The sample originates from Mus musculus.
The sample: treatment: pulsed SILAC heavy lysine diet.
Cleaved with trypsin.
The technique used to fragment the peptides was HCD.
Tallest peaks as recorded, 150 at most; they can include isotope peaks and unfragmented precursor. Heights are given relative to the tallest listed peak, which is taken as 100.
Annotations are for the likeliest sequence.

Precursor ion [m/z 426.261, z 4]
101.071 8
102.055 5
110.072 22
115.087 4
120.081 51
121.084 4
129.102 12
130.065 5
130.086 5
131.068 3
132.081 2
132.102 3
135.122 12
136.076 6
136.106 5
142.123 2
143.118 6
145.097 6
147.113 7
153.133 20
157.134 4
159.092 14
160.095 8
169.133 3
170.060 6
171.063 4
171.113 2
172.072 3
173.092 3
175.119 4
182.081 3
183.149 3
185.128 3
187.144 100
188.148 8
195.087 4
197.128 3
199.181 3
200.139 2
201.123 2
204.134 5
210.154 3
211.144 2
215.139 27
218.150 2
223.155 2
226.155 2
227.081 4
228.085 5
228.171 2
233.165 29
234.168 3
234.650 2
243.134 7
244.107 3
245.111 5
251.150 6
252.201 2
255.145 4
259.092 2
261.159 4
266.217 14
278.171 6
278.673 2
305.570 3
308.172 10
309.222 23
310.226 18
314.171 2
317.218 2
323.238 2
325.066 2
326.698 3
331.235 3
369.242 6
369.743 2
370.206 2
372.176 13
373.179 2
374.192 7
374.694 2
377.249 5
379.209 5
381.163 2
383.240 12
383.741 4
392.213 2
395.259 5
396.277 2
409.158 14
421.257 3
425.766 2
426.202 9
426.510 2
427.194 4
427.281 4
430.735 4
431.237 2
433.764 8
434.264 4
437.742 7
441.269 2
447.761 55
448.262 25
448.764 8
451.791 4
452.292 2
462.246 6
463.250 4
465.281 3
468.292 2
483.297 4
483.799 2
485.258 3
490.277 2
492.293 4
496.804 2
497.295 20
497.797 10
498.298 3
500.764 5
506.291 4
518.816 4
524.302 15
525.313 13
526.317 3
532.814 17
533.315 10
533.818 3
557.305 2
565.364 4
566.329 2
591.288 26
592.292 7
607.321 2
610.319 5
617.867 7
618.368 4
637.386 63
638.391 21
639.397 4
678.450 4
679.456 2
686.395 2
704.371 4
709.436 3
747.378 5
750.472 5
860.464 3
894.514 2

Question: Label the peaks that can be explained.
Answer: 147.113 (y1), 218.150 (y2), 331.235 (y3), 468.292 (y4), 234.650 (y4 2+), 525.313 (y5), 709.436 (y7), 278.171 (b4 2+), 326.698 (b5 2+), 383.240 (b6 2+), 894.514 (b7), 447.761 (b7 2+), 497.295 (b8 2+), 532.814 (b9 2+), 617.867 (b11 2+), 686.395 (b12 2+), 129.102 (y1-H2O), 130.086 (y1-NH3), 200.139 (y2-H2O), 201.123 (y2-NH3), 524.302 (b9-NH3 2+), 308.172 (internal LGH), 379.209 (internal ALGH), 421.257 (internal LGHL), 102.055 (imm E), 110.072 (imm H), 278.673 (b4 2+ 13C), 383.741 (b6 2+ 13C), 448.262 (b7 2+ 13C), 448.764 (b7 2+ 13C2), 497.797 (b8 2+ 13C), 498.298 (b8 2+ 13C2), 526.317 (y5 13C), 533.315 (b9 2+ 13C), 533.818 (b9 2+ 13C2), 618.368 (b11 2+ 13C)

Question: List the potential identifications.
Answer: RRIEPLEVALGHLAK
Estimated confidence: confident

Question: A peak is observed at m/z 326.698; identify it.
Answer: m/z 326.698 is identified as b5 2+, representing the first 5 residues (RRIEP), charge 2+.